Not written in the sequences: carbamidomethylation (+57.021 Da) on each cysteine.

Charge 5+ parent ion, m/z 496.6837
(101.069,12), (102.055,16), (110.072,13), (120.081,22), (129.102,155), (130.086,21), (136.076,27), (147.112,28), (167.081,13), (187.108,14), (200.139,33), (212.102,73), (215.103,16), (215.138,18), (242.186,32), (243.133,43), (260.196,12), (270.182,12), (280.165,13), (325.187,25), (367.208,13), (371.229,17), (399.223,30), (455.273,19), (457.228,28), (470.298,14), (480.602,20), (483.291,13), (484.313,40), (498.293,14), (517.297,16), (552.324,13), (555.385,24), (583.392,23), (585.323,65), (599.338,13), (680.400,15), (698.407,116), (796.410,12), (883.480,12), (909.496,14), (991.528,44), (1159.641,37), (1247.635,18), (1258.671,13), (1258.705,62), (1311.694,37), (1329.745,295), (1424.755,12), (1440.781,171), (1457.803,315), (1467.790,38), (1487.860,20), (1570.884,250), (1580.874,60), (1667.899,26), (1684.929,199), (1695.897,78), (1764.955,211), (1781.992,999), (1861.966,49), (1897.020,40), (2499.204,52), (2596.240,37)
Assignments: y1 +K (147.112), y2 +I (260.196), y4 +EQ (517.297), y9 (1159.641), y10 +V (1258.705), y11 +A (1329.745), y12 +Q (1457.803), y13 +I (1570.884), y14 +N (1684.929), y15 +P (1781.992), y16 +D (1897.020), b2 +LK (242.186), b4 +LE (484.313), b6 +VD (698.407), b8 +PN (909.496), y1-H2O (129.102), y1-NH3 (130.086), y3-NH3 (371.229), y12-NH3 (1440.781), y14-NH3 (1667.899), y15-NH3 (1764.955), b6-H2O (680.400), internal VD-CO (187.108), internal PN (212.102), internal VD (215.103), internal LE-CO (215.138), internal LE (243.133), internal PNI (325.187), internal QAVR (455.273), internal LEVD (457.228), internal KLEV (470.298), Imm-E (102.055)
First choice: LKLEVDPNIQAVRTQEKEQIK
Est. probability: 99%
Modifications: none | Precursor mass error: +0.6 ppm | Bonds covered: 13 of 20 | Stretches of unproven order: L1-K2, L3-E4, R13-K17, E18-Q19

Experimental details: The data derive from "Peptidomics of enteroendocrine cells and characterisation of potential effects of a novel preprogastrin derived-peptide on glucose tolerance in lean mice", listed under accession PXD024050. This sample is of Mus musculus origin. Peptides analyzed as is, no protease digest. MS/MS acquired on Q Exactive.